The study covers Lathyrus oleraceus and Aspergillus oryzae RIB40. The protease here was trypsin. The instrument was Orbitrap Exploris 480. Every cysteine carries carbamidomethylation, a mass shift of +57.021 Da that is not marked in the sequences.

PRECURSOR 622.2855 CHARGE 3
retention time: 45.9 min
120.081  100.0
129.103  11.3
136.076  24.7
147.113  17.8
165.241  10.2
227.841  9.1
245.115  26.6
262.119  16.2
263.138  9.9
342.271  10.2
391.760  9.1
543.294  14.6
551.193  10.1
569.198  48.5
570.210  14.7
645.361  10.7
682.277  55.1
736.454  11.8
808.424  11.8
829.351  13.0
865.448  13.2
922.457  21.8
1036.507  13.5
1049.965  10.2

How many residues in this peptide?
17 amino acid residues.

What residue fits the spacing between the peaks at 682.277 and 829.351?
Gap: 147.074 | Match: phenylalanine (F) | Residue mass: 147.068

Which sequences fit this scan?
- HGGDSDIFNGGYEQLQK (confidence 0.99)

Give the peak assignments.
120.081 [immonium F], 682.277 [b7], 569.198 [b6], 136.076 [immonium Y], 922.457 [y8], 147.113 [y1], 262.119 [FN internal], 1036.507 [y9], 865.448 [y7], 829.351 [b8], 808.424 [y6], 129.103 [y1-H2O], 645.361 [y5], 551.193 [b6-H2O]

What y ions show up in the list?
y1, y5, y6, y7, y8 and y9.

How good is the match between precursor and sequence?
theoretical_mz=622.2869; error=-2.2 ppm.

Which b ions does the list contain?
b6, b7 and b8.